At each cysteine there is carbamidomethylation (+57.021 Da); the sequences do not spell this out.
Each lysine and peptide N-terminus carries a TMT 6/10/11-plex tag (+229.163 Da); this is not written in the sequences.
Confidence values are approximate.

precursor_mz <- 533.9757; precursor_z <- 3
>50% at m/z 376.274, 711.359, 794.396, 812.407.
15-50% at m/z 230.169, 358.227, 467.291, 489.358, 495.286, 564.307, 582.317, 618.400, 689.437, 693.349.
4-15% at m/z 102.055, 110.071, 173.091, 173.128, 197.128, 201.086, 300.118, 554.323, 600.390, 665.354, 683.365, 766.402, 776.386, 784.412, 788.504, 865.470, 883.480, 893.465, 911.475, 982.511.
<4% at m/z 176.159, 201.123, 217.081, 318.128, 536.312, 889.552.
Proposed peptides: {"QHSETVAEIK": 0.99}
Modifications: only the fixed ones | Chemical formula: C64[13C]8H120N16[15N]2O22 | Calculated monoisotopic mass: 1598.9034 Da | Error: +1.2 ppm | Share of listed intensity explained: 93% | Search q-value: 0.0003 | Protein: Tektin (NEMVEDRAFT_v1g229523, A7S6M2) | Protein's organism: Nematostella vectensis
Assignments:
  376.274 y1 +K
  489.358 y2 +I
  618.400 y3 +E
  689.437 y4 +A
  788.504 y5 +V
  889.552 y6 +T
  358.227 b1 +Q
  495.286 b2 +H
  582.317 b3 +S
  711.359 b4 +E
  812.407 b5 +T
  911.475 b6 +V
  982.511 b7 +A
  600.390 y3-H2O
  564.307 b3-H2O
  693.349 b4-H2O
  794.396 b5-H2O
  893.465 b6-H2O
  467.291 a2
  554.323 a3
  683.365 a4
  784.412 a5
  883.480 a6
  173.091 int. AE-CO
  173.128 int. TV-CO
  201.086 int. AE
  201.123 int. TV
  217.081 int. SE
  300.118 int. SET-H2O
  318.128 int. SET
  102.055 imm. E
  110.071 imm. H
  230.169 whole tag

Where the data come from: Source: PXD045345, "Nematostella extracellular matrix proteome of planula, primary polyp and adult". Source species: Nematostella vectensis. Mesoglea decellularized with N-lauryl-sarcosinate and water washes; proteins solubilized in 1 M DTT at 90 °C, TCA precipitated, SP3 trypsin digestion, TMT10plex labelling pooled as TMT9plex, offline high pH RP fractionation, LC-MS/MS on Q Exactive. Sample details: material: decellularized mesoglea (extracellular matrix). The protein sample was treated with trypsin for digestion. The spectra were recorded on Q Exactive.